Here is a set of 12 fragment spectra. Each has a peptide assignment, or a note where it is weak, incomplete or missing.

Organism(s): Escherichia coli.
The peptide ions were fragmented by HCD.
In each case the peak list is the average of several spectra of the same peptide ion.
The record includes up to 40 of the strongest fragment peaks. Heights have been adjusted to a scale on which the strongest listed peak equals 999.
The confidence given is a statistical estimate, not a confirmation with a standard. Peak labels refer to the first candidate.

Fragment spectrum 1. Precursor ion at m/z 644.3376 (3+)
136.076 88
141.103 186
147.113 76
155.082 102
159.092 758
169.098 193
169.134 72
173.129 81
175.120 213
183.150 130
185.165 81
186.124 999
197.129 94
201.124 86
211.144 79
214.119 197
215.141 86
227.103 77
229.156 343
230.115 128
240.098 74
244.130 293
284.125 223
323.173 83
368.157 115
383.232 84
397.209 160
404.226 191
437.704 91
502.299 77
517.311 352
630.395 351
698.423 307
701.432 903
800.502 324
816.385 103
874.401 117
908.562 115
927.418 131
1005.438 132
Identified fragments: 175.120 = y1 +R | 404.226 = y3 +QT | 517.311 = y4 +L | 630.395 = y5 +L | 701.432 = y6 +A | 800.502 = y7 +V | 240.098 = b2-NH3 | 368.157 = b3-NH3 | 927.418 = b9-H2O | 197.129 = internal TL-H2O | 215.141 = internal TL | 230.115 = internal QT | 159.092 = imm W
Peptide candidates: {"QQQSTLN(deam)GSWVALLQTR": "probable, 90%"}
Modifications: deamidation on N7 | Protein match: Methyl-accepting chemotaxis protein I (tsr, P02942) | Position in protein: 48-64

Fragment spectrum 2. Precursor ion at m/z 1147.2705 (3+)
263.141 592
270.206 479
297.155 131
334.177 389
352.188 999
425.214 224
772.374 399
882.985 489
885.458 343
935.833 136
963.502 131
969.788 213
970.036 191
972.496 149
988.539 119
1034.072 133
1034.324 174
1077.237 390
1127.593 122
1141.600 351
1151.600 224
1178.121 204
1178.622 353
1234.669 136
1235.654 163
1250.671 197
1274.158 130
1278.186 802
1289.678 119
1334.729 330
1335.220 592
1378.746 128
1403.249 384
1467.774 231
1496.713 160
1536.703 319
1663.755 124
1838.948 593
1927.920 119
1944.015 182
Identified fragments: 882.985 = y16²⁺ | 1127.593 = y20²⁺ | 1178.121 = y21²⁺ +T | 1234.669 = y22²⁺ +L | 1278.186 = y23²⁺ +S | 1334.729 = y24²⁺ +I | 1403.249 = y25²⁺ +H | 1077.237 = y29³⁺ | 772.374 = b7 | 885.458 = b8 +I | 972.496 = b9 +S | 988.539 = y18-NH3²⁺ | 1141.600 = precursor-NH3³⁺ | 297.155 = internal PQA | 334.177 = internal GLY | 425.214 = internal PQAQ | 1178.622 = y21²⁺ iso1 | 1335.220 = y24²⁺ iso1
Peptide candidates: {"Q(pyro)VPQAQHISLTNFLDSGLYTSLTERLVAAQR": "uncertain, 60%"}

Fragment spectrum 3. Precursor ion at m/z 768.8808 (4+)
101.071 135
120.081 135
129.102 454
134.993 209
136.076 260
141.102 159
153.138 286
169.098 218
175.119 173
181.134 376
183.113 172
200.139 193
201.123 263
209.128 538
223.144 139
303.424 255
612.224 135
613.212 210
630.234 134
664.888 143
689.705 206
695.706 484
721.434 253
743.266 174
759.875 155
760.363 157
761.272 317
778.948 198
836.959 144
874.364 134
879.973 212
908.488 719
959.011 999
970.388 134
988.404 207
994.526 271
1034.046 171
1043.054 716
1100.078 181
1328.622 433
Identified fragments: 175.119 = y1 +R | 664.888 = y13²⁺ | 721.434 = y14²⁺ +L | 778.948 = y15²⁺ +D | 879.973 = y17²⁺ +SD | 908.488 = y18²⁺ +G | 959.011 = y19²⁺ +T | 994.526 = y20²⁺ +A | 1043.054 = y21²⁺ +P | 695.706 = y21³⁺ | 1100.078 = y22²⁺ +N | 630.234 = b6 | 761.272 = b7 +M | 874.364 = b8 +I | 988.404 = b9 +N | 1034.046 = y21-H2O²⁺ | 612.224 = b6-H2O | 613.212 = b6-NH3 | 743.266 = b7-H2O | 970.388 = b9-H2O | 101.071 = a1 | 200.139 = a2 | 141.102 = internal PA-CO | 169.098 = internal PA | 183.113 = internal SI-H2O | 201.123 = internal SI
Peptide candidates: {"QVDDGDMINPATGSDDLGGTRASIGNVKLR": "probable, 90%"}
Modifications: none

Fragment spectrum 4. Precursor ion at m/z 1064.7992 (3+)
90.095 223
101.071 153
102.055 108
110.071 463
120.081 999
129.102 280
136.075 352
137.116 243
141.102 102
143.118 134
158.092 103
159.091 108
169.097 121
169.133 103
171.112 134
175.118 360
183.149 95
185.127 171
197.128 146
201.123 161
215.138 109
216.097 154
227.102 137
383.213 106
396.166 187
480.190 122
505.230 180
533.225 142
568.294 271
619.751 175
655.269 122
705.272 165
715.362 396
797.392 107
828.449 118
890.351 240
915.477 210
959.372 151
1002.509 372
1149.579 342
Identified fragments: 175.118 = y1 +R | 383.213 = y3 +HA | 568.294 = y5 +GQ | 715.362 = y6 +F | 828.449 = y7 +I | 915.477 = y8 +S | 1002.509 = y9 +S | 1149.579 = y10 +F | 396.166 = b3 +Q(pyro)FH | 533.225 = b4 +H | 705.272 = b6 +GD | 890.351 = b8 +GQ | 619.751 = b11²⁺ +SFN | 655.269 = b12²⁺ +A | 158.092 = y1-NH3 | 959.372 = b9-H2O | 480.190 = b9-H2O²⁺ | 505.230 = a4 | 201.123 = internal SI | 216.097 = internal QS | 101.071 = imm Q | 102.055 = imm E | 110.071 = imm H | 120.081 = imm F
Peptide candidates: {"Q(pyro)FHHGDGQSFNAEDFDDIFSSIFGQHAR": "secure, 99%"}
Modifications: cyclisation to pyroglutamate on Q1 | Protein match: Curved DNA-binding protein (cbpA, P36659) | Position in protein: 80-107

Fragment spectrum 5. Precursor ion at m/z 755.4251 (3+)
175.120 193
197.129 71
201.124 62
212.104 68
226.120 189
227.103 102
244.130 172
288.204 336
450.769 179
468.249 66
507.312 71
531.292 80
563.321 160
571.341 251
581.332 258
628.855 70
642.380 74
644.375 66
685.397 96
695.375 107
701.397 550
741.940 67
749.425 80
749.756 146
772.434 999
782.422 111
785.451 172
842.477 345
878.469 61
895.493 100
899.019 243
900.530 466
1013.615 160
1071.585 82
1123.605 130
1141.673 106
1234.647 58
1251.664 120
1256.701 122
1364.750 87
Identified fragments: 175.120 = y1 +R | 288.204 = y2 +I | 531.292 = y4 +NE | 644.375 = y5 +L | 701.397 = y6 +G | 772.434 = y7 +A | 900.530 = y8 +K | 450.769 = y8²⁺ | 1013.615 = y9 +L | 507.312 = y9²⁺ | 1141.673 = y11 +GA | 571.341 = y11²⁺ | 1256.701 = y12 +D | 628.855 = y12²⁺ | 685.397 = y13²⁺ +L | 741.940 = y14²⁺ +L | 785.451 = y15²⁺ +S | 842.477 = y16²⁺ +N | 899.019 = y17²⁺ +L | 642.380 = y18³⁺ +K | 468.249 = b4 | 581.332 = b5 +L | 695.375 = b6 +N | 895.493 = b8 +SL | 1123.605 = b10 +LD | 1251.664 = b12 +GA | 1364.750 = b13 +L | 563.321 = b5-H2O | 878.469 = b8-NH3 | 1234.647 = b12-NH3 | 197.129 = a2 | 749.425 = precursor-H2O³⁺ | 749.756 = precursor-NH3³⁺ | 201.124 = internal SL | 244.130 = internal DK
Peptide candidates: {"Q(pyro)LDKLNSLLDGALKAGLNEIR": "secure, 99%"}
Modifications: cyclisation to pyroglutamate on Q1 | Protein match: Uncharacterized protein YggE (yggE, P0ADS6) | Position in protein: 121-141

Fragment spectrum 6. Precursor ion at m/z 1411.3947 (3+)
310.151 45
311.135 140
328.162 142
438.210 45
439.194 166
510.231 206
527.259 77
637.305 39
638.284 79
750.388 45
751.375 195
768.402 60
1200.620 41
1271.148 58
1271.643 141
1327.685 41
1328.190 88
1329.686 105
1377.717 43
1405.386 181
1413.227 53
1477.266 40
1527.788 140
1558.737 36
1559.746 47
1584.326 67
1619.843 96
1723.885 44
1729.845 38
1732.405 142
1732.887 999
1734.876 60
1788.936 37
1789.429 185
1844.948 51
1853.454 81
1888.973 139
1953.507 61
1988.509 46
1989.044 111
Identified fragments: 1559.746 = y15 | 1729.845 = y17 +GL | 1271.643 = y24²⁺ | 1328.190 = y25²⁺ +I | 1377.717 = y26²⁺ +V | 1413.227 = y27²⁺ +A | 1477.266 = y28²⁺ +Q | 1527.788 = y29²⁺ +T | 1584.326 = y30²⁺ +I | 1619.843 = y31²⁺ +A | 1732.887 = y33²⁺ +PE | 1789.429 = y34²⁺ +L | 1853.454 = y35²⁺ +Q | 1888.973 = y36²⁺ +A | 1988.509 = y38²⁺ +AQ | 328.162 = b3 +QQA | 527.259 = b5 +QA | 768.402 = b7 +QL | 1723.885 = b33²⁺ | 1844.948 = y35-NH3²⁺ | 310.151 = b3-H2O | 311.135 = b3-NH3 | 438.210 = b4-H2O | 439.194 = b4-NH3 | 510.231 = b5-NH3 | 637.305 = b6-H2O | 638.284 = b6-NH3 | 750.388 = b7-H2O | 751.375 = b7-NH3 | 1405.386 = precursor-H2O³⁺
Peptide candidates: {"QQAQAQLPEAITQAVIGRPINFQGLGGDEAN(deam)TQAQGILER": "uncertain, 50%", "QQAQAQLPEAITQAVIGRPIN(deam)FQGLGGDEANTQAQGILER": "uncertain, 40%"}
Localization is not certain.
Protein match: Uncharacterized chaperone protein YegD (yegD, P36928) | Position in protein: 139-178

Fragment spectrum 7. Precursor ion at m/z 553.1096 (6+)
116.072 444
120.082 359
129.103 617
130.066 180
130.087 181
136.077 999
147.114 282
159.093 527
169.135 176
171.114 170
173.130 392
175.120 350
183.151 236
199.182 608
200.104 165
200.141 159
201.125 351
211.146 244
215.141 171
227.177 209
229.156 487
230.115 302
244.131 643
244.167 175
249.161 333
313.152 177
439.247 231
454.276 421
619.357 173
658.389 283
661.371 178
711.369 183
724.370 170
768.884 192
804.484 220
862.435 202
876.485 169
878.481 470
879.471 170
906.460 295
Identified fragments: 147.114 = y1 +K | 454.276 = y4 +HGL | 711.369 = y11²⁺ | 768.884 = y12²⁺ +D | 129.103 = y1-H2O | 130.087 = y1-NH3 | 230.115 = a2 | 313.152 = internal PSQ | 136.077 = imm Y | 159.093 = imm W
Peptide candidates: {"QEYTSLLYIPSQAPWDMWNRDHKHGLK": "uncertain, 60%"}

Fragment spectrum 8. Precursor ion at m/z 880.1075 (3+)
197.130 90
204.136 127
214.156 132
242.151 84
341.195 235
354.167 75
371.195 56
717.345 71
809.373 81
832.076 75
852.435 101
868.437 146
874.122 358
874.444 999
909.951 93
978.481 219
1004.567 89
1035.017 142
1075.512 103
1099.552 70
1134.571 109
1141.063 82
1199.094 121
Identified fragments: 204.136 = y2 +GK | 341.195 = y3 +H | 1004.567 = y10 | 852.435 = y16²⁺ | 909.951 = y17²⁺ +D | 978.481 = y18²⁺ +H | 1035.017 = y19²⁺ +L | 1134.571 = y21²⁺ +AQ | 1199.094 = y22²⁺ +E | 242.151 = b2 +QL | 371.195 = b3 +E | 354.167 = b3-NH3 | 809.373 = b14-NH3²⁺ | 1141.063 = b21-NH3²⁺ | 214.156 = a2 | 874.444 = precursor-NH3³⁺
Peptide candidates: {"QLEAQLHDANERNDGHAIATIHGK": "probable, 90%"}
Modifications: none | Protein match: Probable ATP-binding protein YheS (yheS, P63389) | Position in protein: 93-116

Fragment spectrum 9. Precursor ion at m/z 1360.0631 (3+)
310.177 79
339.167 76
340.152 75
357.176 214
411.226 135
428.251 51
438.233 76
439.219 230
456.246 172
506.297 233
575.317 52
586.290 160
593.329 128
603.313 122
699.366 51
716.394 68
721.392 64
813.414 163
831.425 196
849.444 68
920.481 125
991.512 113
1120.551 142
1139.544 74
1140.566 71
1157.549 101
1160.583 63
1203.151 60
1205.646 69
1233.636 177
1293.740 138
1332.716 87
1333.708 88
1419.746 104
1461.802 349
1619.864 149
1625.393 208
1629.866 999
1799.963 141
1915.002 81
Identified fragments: 310.177 = y2 +YK | 506.297 = y4 +PV | 593.329 = y5 +S | 721.392 = y6 +Q | 849.444 = y7 +Q | 920.481 = y8 +A | 991.512 = y9 +A | 1120.551 = y10 +E | 1233.636 = y11 +I | 1332.716 = y12 +V | 1419.746 = y13 +S | 1629.866 = y15 +PL | 1799.963 = y17 +GI | 1915.002 = y18 +D | 357.176 = b3 +QLD | 456.246 = b4 +V | 603.313 = b5 +F | 716.394 = b6 +L | 831.425 = b7 +D | 1157.549 = b10 +PND | 575.317 = y5-H2O | 339.167 = b3-H2O | 340.152 = b3-NH3 | 438.233 = b4-H2O | 439.219 = b4-NH3 | 586.290 = b5-NH3 | 699.366 = b6-NH3 | 813.414 = b7-H2O | 1139.544 = b10-H2O | 428.251 = a4 | 1140.566 = b10-H2O iso1 | 1333.708 = y12 iso1
Peptide candidates: {"QLDVFLDPNDPKVIEQAIKDGIPLSVIEAAQQSPVYK": "secure, 99%"}
Modifications: none | Protein match: Respiratory nitrate reductase 1 beta chain (narH, P11349) | Position in protein: 296-332

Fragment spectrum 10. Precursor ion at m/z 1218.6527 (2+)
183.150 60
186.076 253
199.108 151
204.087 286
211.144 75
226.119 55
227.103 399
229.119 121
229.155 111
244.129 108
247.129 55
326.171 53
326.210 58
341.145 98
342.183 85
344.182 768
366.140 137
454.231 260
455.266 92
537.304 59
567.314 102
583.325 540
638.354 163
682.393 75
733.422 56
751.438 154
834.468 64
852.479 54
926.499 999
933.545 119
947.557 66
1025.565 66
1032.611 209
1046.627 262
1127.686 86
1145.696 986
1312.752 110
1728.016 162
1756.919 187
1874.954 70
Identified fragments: 1756.919 = y17 | 341.145 = b3 +Q(pyro)QT | 454.231 = b4 +L | 567.314 = b5 +L | 926.499 = y18-H2O²⁺
Peptide candidates: {"Q(pyro)QTLLLPESAADITVQGDATLLR": "uncertain, 60%"}

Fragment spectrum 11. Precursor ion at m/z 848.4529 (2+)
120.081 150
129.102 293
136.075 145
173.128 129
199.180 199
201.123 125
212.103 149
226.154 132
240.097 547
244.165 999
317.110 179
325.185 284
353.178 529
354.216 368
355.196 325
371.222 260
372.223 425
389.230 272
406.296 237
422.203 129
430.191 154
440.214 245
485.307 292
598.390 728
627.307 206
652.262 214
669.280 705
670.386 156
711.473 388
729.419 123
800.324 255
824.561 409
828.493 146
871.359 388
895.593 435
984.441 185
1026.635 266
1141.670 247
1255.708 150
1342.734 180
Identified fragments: 244.165 = y2 +PK | 372.223 = y3 +Q | 485.307 = y4 +L | 598.390 = y5 +L | 711.473 = y6 +I | 824.561 = y7 +L | 895.593 = y8 +A | 1026.635 = y9 +M | 1141.670 = y10 +D | 240.097 = b2 +Q(pyro)Q | 353.178 = b3 +L | 440.214 = b4 +S | 129.102 = y1-H2O | 226.154 = y2-H2O | 354.216 = y3-H2O | 355.196 = y3-NH3 | 422.203 = b4-H2O | 212.103 = a2 | 325.185 = a3 | 173.128 = internal LS-CO | 201.123 = internal LS
Peptide candidates: {"Q(pyro)QLSN(deam)DMALILLQPK": "secure, 99%"}
Modifications: cyclisation to pyroglutamate on Q1 and deamidation on N5 | Protein match: Protein YhjJ (yhjJ, P37648) | Position in protein: 439-453

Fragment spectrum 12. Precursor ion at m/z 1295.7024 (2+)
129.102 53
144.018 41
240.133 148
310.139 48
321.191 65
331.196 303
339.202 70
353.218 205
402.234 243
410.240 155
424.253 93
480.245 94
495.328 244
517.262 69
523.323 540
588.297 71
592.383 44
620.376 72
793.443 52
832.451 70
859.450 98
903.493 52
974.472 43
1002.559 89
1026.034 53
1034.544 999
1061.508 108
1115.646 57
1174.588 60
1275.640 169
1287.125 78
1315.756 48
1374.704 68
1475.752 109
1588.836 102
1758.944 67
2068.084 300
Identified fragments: 331.196 = y3 +PSK | 402.234 = y4 +A | 517.262 = y5 +D | 588.297 = y6 +A | 859.450 = y9 +ASL | 974.472 = y10 +D | 1061.508 = y11 +S | 1174.588 = y12 +L | 1275.640 = y13 +T | 1374.704 = y14 +V | 1475.752 = y15 +T | 1588.836 = y16 +L | 1758.944 = y18 +AV | 2068.084 = y21 +PPD | 1034.544 = y21²⁺ | 240.133 = b2 +Q(pyro)K | 339.202 = b3 +V | 410.240 = b4 +A | 523.323 = b5 +L | 620.376 = b6 +P | 832.451 = b8 +PD | 903.493 = b9 +A | 1002.559 = b10 +V | 1115.646 = b11 +L | 1315.756 = b13 +TV | 129.102 = y1-H2O | 1026.034 = y21-NH3²⁺ | 321.191 = b3-H2O | 495.328 = a5 | 592.383 = a6 | 310.139 = internal PPD | 480.245 = internal PPDAV
Peptide candidates: {"Q(pyro)KVALPPDAVLTVTLSDASLADAPSK": "secure, 99%"}
Modifications: cyclisation to pyroglutamate on Q1 | Protein match: Uncharacterized lipoprotein YbaY (ybaY, P77717) | Position in protein: 58-83